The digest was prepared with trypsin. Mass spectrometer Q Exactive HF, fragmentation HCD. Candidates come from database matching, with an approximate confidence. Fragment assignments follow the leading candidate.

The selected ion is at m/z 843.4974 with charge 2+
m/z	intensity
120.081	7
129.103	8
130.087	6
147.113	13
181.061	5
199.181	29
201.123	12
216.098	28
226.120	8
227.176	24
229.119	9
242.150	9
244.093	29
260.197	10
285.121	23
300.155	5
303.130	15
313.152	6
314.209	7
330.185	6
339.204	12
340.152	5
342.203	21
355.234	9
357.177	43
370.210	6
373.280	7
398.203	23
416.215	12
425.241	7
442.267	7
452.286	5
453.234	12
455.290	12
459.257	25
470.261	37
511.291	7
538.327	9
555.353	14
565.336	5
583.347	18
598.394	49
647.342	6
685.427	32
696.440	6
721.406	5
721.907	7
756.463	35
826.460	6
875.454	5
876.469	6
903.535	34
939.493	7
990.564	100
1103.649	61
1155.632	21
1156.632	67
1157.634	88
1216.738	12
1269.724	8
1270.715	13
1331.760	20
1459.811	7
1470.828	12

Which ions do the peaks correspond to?
y1 +K = 147.113, y2 +L = 260.197, y3 +L = 373.280, y5 +PQ = 598.394, y6 +S = 685.427, y7 +A = 756.463, y8 +F = 903.535, y9 +S = 990.564, y10 +L = 1103.649, y11 +L = 1216.738, y12 +D = 1331.760, y13 +Q = 1459.811, b2 +LL = 227.176, b3 +Q = 355.234, b4 +D = 470.261, b5 +L = 583.347, y1-H2O = 129.103, y1-NH3 = 130.087, y13-H2O++ = 721.406, b4-NH3 = 453.234, b5-H2O = 565.336, a2 = 199.181, a4 = 442.267, a5 = 555.353, int LS = 201.123, int QD-CO = 216.098, int PQ = 226.120, int DL = 229.119, int LQ = 242.150, int QD = 244.093, int SPQ = 313.152, int LLS = 314.209, int PQL = 339.204, int DLL = 342.203, int LQD = 357.177, int PQLL = 452.286, Imm-F = 120.081, y13-H2O++ isotope = 721.907

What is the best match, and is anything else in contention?
  LLQDLLSFASPQLLK, 99%

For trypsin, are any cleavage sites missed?
Missed cleavages: none.

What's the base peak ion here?
Peak m/z 990.564 -> y9: the last 9 residues (SFASPQLLK), charge 1+.

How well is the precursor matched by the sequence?
Compared with the calculated m/z (843.4955), the error amounts to +2.3 ppm.

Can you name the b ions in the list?
b2, b3, b4 and b5.